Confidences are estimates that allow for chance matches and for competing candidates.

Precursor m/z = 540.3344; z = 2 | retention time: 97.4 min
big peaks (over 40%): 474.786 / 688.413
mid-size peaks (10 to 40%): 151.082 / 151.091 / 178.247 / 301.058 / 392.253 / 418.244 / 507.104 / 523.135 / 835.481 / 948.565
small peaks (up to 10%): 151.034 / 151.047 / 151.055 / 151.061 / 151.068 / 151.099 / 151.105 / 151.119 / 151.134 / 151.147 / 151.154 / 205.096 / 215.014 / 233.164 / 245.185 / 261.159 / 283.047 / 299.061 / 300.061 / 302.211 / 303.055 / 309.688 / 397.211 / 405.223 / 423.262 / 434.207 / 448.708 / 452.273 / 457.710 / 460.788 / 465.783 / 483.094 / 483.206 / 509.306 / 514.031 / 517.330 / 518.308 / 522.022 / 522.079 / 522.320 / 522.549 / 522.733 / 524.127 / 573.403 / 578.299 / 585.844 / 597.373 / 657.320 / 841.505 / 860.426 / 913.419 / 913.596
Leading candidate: RTFIGIFLI - 0.99
Molecular formula: C54H86N12O11
Calculated monoisotopic mass: 1078.6539 Da
Mass error: +0.3 ppm
Matched intensity: 56%
Cleavages seen: 5 of 8
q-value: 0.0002
Protein match: ER membrane protein complex subunit 1 (EMC1, Q8N766)
Residues: 754-762
Residues whose order the peaks leave open: R1-F3, G5-I6
Peak identities:
233.164  internal FI-CO
245.185  y2
261.159  internal FI
392.253  y3
405.223  b3
418.244  b7++
465.783  b8-H2O++
474.786  b8++
518.308  b4
688.413  b6
835.481  b7
948.565  b8

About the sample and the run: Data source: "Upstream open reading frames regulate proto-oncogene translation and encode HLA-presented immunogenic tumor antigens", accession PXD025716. Species of origin: Homo sapiens. Sample details: material: CD34-enriched hematopoietic progenitor cells from mobilized blood; clinical group: benign (no hematological malignancy); extract: HLA class I peptides (W6/32 immunoaffinity); method: nano-LC-MS/MS, Orbitrap Fusion Lumos, CID, positive. Note that the peptides were measured with no protease digestion. Fragmentation was done with CID.